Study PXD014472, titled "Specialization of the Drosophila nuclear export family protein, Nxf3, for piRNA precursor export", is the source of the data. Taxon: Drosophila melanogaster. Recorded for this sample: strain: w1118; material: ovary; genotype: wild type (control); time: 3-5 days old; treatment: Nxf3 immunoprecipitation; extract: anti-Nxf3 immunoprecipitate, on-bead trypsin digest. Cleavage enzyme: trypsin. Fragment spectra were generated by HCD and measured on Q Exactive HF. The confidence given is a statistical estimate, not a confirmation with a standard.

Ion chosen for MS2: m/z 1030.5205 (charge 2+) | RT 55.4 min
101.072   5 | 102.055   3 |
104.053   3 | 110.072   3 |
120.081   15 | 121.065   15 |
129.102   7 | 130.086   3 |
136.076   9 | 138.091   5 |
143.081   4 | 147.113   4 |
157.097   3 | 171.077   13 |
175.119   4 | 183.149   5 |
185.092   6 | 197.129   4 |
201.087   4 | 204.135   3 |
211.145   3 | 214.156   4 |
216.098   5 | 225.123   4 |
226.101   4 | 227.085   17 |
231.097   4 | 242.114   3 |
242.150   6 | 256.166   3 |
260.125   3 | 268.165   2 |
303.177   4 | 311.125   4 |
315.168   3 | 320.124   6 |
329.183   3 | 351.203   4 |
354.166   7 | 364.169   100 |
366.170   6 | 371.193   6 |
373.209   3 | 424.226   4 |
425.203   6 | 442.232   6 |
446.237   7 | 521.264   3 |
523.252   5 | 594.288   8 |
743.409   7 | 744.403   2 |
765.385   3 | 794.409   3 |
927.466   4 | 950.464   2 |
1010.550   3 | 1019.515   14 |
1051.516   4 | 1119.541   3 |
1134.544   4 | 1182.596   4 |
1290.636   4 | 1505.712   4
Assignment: QLEAISQGVDPQTVAGDFGK
Confidence in the match: 99%
Modifications: none
Precursor error: +2.1 ppm
Protein match: Eukaryotic translation initiation factor 3 subunit L (eIF3l, Q9VTU4)
Residues: 214-233
Precursor neutral mass: 2059.026 Da
Annotation: {"a1": 101.072, "immonium E": 102.055, "immonium F": 120.081, "y1-18": 129.102, "y1-17": 130.086, "y1": 147.113, "y2": 204.135, "a2": 214.156, "b2-17": 225.123, "b2": 242.150, "internal-GDF": 320.124, "internal-ISQ": 329.183, "y3": 351.203, "b3-17": 354.166, "b3": 371.193, "b4-17": 425.203, "b4": 442.232, "y5": 523.252, "y6": 594.288, "y8": 794.409, "y10": 1019.515, "y11": 1134.544, "y13": 1290.636, "y15": 1505.712}